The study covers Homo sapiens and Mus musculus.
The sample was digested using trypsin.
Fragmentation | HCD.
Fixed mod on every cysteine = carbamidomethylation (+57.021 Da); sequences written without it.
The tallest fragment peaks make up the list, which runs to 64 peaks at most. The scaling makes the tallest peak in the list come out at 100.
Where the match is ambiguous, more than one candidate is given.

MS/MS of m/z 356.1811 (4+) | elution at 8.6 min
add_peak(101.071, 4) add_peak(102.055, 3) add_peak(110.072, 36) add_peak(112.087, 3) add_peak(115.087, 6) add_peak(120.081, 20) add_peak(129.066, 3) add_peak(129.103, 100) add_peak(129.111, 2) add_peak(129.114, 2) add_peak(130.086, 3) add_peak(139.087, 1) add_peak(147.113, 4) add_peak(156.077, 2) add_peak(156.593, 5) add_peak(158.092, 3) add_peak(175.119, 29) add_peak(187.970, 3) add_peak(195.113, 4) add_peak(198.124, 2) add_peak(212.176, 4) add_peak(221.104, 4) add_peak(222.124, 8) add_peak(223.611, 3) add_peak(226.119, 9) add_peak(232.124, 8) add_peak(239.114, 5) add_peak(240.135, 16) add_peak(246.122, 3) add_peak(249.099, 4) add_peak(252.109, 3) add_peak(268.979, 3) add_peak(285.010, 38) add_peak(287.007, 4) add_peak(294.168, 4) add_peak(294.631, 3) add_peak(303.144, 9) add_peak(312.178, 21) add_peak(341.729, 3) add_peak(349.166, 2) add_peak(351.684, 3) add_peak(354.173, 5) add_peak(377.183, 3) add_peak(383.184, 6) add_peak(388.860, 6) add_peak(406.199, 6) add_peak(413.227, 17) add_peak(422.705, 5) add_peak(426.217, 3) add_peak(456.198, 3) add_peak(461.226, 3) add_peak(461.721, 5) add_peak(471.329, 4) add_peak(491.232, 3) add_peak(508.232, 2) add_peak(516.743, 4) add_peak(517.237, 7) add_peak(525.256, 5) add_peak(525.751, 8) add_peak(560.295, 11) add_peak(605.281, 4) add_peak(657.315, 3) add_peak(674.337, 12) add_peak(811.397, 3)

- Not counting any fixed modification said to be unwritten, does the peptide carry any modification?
  Modifications to report: none.

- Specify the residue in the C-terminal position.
  Arginine, R.

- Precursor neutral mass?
  1420.695 Da, from (m/z − 1.00728) × 4.

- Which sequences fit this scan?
  #1 EKPQQHNFTHR - 99%

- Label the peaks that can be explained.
  175.119 y1, 312.178 y2, 156.593 y2^2, 413.227 y3, 560.295 y4, 674.337 y5, 811.397 y6, 406.199 y6^2, 388.860 y9^3, 158.092 y1-NH3, 294.168 y2-H2O, 657.315 y5-NH3, 461.226 y7-H2O^2, 461.721 y7-NH3^2, 525.256 y8-H2O^2, 525.751 y8-NH3^2, 240.135 b2-H2O, 422.705 b7-H2O^2, 102.055 a1, 198.124 int(PQ-CO), 221.104 int(TH-H2O), 226.119 int(PQ), 239.114 int(TH), 252.109 int(HN), 605.281 int(PQQHN), 101.071 immonium Q, 110.072 immonium H, 112.087 immonium R-NH3, 120.081 immonium F, 129.114 immonium R

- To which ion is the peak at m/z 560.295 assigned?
  Ion y4 is the peak at m/z 560.295: the last 4 residues (FTHR), charge 1+.